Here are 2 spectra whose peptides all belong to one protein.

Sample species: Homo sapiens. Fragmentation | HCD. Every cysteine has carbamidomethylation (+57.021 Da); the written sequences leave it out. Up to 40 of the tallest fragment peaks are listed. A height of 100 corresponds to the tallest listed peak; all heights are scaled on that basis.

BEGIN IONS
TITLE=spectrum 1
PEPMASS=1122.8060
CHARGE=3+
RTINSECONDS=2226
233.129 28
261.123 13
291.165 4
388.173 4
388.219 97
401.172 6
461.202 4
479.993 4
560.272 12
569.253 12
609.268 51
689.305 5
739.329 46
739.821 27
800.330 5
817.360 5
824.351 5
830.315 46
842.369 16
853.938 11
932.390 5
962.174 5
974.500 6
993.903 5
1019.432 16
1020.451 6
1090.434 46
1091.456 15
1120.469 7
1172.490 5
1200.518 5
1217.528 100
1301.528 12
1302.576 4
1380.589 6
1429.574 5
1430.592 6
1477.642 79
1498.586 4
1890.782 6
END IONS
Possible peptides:
  LDAGPDSWGSDAEQSTSGQPYPTSDQEGDPGSK, probability 99%
Peak annotations: {"internal-PY-28": 233.129, "internal-PY": 261.123, "y3": 291.165, "y4": 388.219, "y6": 560.272, "b6": 569.253, "y12^2": 609.268, "y7": 689.305, "y14^2": 739.329, "y8-17": 800.330, "y8": 817.360, "b8-18": 824.351, "b8": 842.369, "y9": 932.390, "y10": 1019.432, "y11": 1120.469, "b12": 1172.490, "y12-17": 1200.518, "y12": 1217.528, "b13": 1301.528, "y13": 1380.589, "b14": 1429.574, "y14": 1477.642, "b15-18": 1498.586}

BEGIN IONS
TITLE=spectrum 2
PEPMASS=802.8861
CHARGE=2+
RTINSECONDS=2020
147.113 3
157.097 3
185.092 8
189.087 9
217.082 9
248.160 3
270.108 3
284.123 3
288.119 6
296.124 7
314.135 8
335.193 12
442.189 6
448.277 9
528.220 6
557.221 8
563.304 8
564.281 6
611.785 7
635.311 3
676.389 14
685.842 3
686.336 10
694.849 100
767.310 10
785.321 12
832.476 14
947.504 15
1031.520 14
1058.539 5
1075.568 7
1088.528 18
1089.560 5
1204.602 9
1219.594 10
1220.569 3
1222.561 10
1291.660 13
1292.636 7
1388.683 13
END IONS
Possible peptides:
  SEPSEQDGVLDLSTK, probability 99%
Peak annotations: {"y1": 147.113, "internal-GV": 157.097, "internal-PS": 185.092, "a2": 189.087, "b2": 217.082, "y2": 248.160, "b3-18": 296.124, "b3": 314.135, "y3": 335.193, "y4": 448.277, "internal-PSEQD": 557.221, "y5": 563.304, "y6": 676.389, "y13-18^2": 685.842, "y13-17^2": 686.336, "y13^2": 694.849, "y8": 832.476, "y9": 947.504, "y10-17": 1058.539, "y10": 1075.568, "y11": 1204.602, "y13": 1388.683}

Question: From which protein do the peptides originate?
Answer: Ligand-dependent corepressor (LCOR, Q96JN0).

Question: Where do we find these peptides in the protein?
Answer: SEPSEQDGVLDLSTK (74-88), LDAGPDSWGSDAEQSTSGQPYPTSDQEGDPGSK (305-337).

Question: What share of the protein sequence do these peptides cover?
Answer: Coverage: 48 of 433 residues, 11%.